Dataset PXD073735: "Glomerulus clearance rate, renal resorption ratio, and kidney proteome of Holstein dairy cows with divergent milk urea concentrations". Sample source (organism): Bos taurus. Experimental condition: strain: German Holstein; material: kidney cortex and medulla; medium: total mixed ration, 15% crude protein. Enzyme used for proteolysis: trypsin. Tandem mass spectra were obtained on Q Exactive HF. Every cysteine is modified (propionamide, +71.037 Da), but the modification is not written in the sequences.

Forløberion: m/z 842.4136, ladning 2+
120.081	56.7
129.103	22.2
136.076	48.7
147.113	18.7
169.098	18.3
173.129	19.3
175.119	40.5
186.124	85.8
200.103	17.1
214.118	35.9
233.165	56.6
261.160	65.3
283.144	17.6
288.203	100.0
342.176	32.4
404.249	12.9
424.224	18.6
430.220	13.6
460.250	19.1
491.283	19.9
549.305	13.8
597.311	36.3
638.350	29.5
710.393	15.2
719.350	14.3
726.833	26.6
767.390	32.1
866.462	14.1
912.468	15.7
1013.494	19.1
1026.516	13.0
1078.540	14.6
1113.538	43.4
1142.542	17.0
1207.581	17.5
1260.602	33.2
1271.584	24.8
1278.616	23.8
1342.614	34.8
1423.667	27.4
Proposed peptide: FLYFSNW(ox)LHGDLR
Estimated confidence: highly likely, 90%
Calculated monoisotopic mass: 1682.8205 Da
Neutral mass: 1682.813 Da
Residues the ladder does not order: F1-L2, G10-D11
Fragment ions: {"175.119": "y1", "288.203": "y2", "460.250": "y4", "597.311": "y5", "710.393": "y6", "912.468": "y7", "1026.516": "y8", "1113.538": "y9", "1260.602": "y10", "1423.667": "y11", "261.160": "b2", "424.224": "b3", "233.165": "a2", "120.081": "imm F", "136.076": "imm Y"}